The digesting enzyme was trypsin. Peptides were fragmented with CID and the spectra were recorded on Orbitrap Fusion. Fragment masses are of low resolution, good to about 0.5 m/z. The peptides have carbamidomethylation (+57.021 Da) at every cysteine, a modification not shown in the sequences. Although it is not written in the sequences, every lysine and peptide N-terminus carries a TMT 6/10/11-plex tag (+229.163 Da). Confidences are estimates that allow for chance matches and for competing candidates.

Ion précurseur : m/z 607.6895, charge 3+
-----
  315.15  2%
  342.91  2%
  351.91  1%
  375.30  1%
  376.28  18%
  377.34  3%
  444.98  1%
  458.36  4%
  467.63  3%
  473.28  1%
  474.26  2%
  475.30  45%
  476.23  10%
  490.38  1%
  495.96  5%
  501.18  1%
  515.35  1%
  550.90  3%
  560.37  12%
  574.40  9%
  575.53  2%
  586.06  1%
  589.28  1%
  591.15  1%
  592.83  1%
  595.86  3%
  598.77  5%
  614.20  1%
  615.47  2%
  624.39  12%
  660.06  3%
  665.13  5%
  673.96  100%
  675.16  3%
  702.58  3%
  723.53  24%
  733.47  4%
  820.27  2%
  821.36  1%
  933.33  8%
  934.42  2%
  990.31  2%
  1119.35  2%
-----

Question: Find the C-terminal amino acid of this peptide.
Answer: Lysine (K).

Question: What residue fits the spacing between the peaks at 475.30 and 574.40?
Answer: It works out to 99.10, which fits valine (V) (residue mass 99.07).

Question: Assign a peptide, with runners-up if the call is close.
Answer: FLDQSLGEQVVK [0.99]

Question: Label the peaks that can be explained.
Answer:
| m/z | ion |
|---|---|
| 376.28 | y1 |
| 475.30 | y2 |
| 476.23 | y2 isotope |
| 495.96 | b7 2+ |
| 560.37 | b8 2+ |
| 574.40 | y3 |
| 575.53 | y3 isotope |
| 615.47 | b9-H2O 2+ |
| 624.39 | b9 2+ |
| 673.96 | b10 2+ |
| 702.58 | y4 |
| 733.47 | b4 |
| 820.27 | b5 |
| 821.36 | b5 isotope |
| 933.33 | b6 |
| 934.42 | b6 isotope |

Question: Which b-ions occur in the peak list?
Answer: b4, b5, b6, b7, b8, b9 and b10.

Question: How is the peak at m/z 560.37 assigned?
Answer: The signal at m/z 560.37 corresponds to b8 2+, namely the first 8 residues (FLDQSLGE), charge 2+.

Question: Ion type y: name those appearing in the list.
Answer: y1, y2, y3 and y4.

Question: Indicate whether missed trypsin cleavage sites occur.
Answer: None were missed.